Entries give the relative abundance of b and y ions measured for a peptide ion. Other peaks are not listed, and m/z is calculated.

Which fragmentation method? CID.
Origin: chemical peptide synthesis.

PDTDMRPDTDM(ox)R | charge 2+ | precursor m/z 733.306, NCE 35
213.087|0.01 b2
314.135|0.01 b3
322.154|0.47 y2
358.655|0.01 b6++
375.658|0.01 y6++
407.182|0.01 b7++
429.162|0.06 b4
437.181|0.01 y3
453.709|0.01 y7++
515.219|0.01 b9++
519.229|0.54 y8++
538.229|0.25 y4
560.202|0.01 b5
572.732|0.01 b10++
576.742|0.01 y9++
627.266|0.55 y10++
646.250|0.01 b11++
653.256|0.02 y5
684.780|0.05 y11++
716.303|0.36 b6
750.309|0.06 y6
813.356|0.01 b7
906.410|0.02 y7
928.383|0.36 b8
1029.431|0.01 b9
1037.450|0.05 y8
1144.458|1.00 b10
1291.493|0.02 b11

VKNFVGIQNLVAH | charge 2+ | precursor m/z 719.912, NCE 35
227.114|0.11 y2
228.171|0.05 b2
323.190|0.01 b6++
326.182|0.07 y3
341.188|0.03 y6++
342.214|0.07 b3
426.240|0.02 y8++
439.266|0.05 y4
489.282|0.19 b4
549.309|0.04 y10++
553.309|0.12 y5
557.324|0.06 b10++
588.350|0.40 b5
606.330|0.10 y11++
642.377|0.14 b12++
645.372|0.11 b6
670.378|0.32 y12++
681.368|0.31 y6
758.456|0.21 b7
794.452|0.17 y7
851.473|1.00 y8
886.515|0.10 b8
950.542|0.42 y9
1000.557|0.03 b9
1097.610|0.20 y10
1113.641|0.12 b10
1211.653|0.46 y11
1212.710|0.50 b11
1283.747|0.47 b12

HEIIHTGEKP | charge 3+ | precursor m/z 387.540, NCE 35
116.071|0.18 y1
122.586|0.01 y2++
134.058|0.01 b2++
187.108|0.01 y3++
215.618|0.01 y4++
244.166|0.02 y2
247.142|0.01 b4++
266.142|0.03 y5++
267.109|0.08 b2
315.672|0.57 b5++
334.672|0.04 y6++
366.195|0.43 b6++
373.208|0.10 y3
380.193|0.05 b3
394.706|0.02 b7++
430.230|0.15 y4
447.756|0.05 y8++
459.227|0.16 b8++
493.277|0.19 b4
512.277|0.04 y9++
523.275|1.00 b9++
531.277|0.32 y5
630.336|0.04 b5
668.336|0.01 y6
731.383|0.03 b6
781.420|0.01 y7
788.405|0.01 b7
917.448|0.03 b8

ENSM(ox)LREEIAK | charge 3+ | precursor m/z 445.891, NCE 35
147.113|0.04 y1
166.121|0.01 y3++
218.150|0.04 y2
244.093|0.02 b2
295.163|0.04 y5++
331.125|0.13 b3
331.234|0.13 y3
373.214|0.55 y6++
374.176|0.19 b6++
429.756|1.00 y7++
438.698|0.01 b7++
460.277|0.29 y4
503.219|0.37 b8++
503.273|0.37 y8++
546.790|0.85 y9++
559.761|0.02 b9++
589.319|0.19 y5
591.244|0.01 b5
595.280|0.03 b10++
603.811|0.05 y10++
745.420|0.02 y6
858.504|0.01 y7
876.388|0.01 b7
1005.431|0.01 b8
1005.540|0.01 y8

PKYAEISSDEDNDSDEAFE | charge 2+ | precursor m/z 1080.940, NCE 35
366.166|0.01 y3
389.218|0.05 b3
460.255|0.12 b4
495.209|0.10 y4
496.240|0.01 b9++
589.298|0.43 b5
610.235|0.02 y5
618.275|0.01 b11++
675.296|0.06 b12++
697.268|0.14 y6
702.382|1.00 b6
732.810|0.10 b13++
776.326|0.05 b14++
789.414|0.41 b7
812.294|0.07 y7
833.839|0.43 b15++
876.446|0.39 b8
898.361|0.45 b16++
926.337|0.26 y8
933.879|0.73 b17++
991.473|0.78 b9
1032.414|0.10 y18++
1041.364|0.16 y9
1120.516|0.38 b10
1170.407|0.23 y10
1235.543|0.83 b11
1285.434|0.10 y11
1349.586|0.20 b12
1372.466|0.18 y12
1459.498|0.45 y13
1464.613|0.73 b13
1551.645|0.16 b14
1572.582|0.20 y14
1666.672|0.35 b15
1701.625|0.07 y15
1772.662|0.03 y16
1795.714|0.10 b16
1866.751|0.16 b17
1935.725|0.05 y17

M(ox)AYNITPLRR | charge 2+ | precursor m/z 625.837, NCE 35
175.119|0.03 y1
219.080|0.08 b2
331.220|0.02 y2
378.248|0.04 y6++
382.143|0.13 b3
435.269|0.10 y7++
444.304|0.08 y3
496.186|0.10 b4
516.801|0.30 y8++
541.357|0.45 y4
552.320|0.13 y9++
609.270|1.00 b5
642.405|0.20 y5
710.318|0.07 b6
755.489|0.03 y6
807.371|0.02 b7
869.532|0.07 y7
920.455|0.03 b8
1032.595|0.03 y8
1076.556|0.34 b9

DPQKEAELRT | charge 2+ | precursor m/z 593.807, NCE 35
213.087|0.01 b2
276.167|0.01 y2
295.169|0.01 y5++
341.146|0.01 b3
389.251|0.09 y3
423.738|0.01 y7++
456.227|0.01 b8++
469.241|0.01 b4
487.767|0.03 y8++
518.293|0.03 y4
534.278|0.06 b9++
536.293|1.00 y9++
589.330|0.01 y5
598.283|0.01 b5
669.320|0.01 b6
718.373|0.08 y6
798.363|0.04 b7
846.468|0.06 y7
911.447|0.01 b8
974.527|0.01 y8
1067.548|0.01 b9
1071.579|0.01 y9

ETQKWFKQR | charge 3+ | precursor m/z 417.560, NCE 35
152.092|0.02 y2++
175.119|0.31 y1
216.140|0.08 y3++
231.098|0.05 b2
244.129|0.08 b4++
289.674|0.45 y4++
303.178|0.55 y2
337.169|0.03 b5++
359.156|0.09 b3
382.714|1.00 y5++
410.703|0.17 b6++
431.272|0.58 y3
446.761|0.92 y6++
474.751|0.06 b7++
487.251|0.05 b4
510.791|0.55 y7++
538.780|0.18 b8++
561.314|0.30 y8++
578.341|0.17 y4
673.330|0.05 b5
764.420|0.06 y5
820.399|0.01 b6
948.494|0.01 b7

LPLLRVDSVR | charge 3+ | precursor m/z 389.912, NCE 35
175.119|0.01 y1
181.113|0.01 y3++
211.144|0.09 b2
274.187|0.01 y2
288.161|0.01 y5++
297.210|0.01 b5++
324.228|0.02 b3
346.745|0.01 b6++
361.219|0.03 y3
366.212|0.03 y6++
404.258|0.02 b7++
422.754|0.16 y7++
437.312|0.01 b4
447.774|0.01 b8++
476.246|0.01 y4
479.296|0.74 y8++
497.308|0.01 b9++
527.822|1.00 y9++
575.315|0.01 y5
593.413|0.01 b5
692.482|0.01 b6
844.500|0.01 y7
894.541|0.01 b8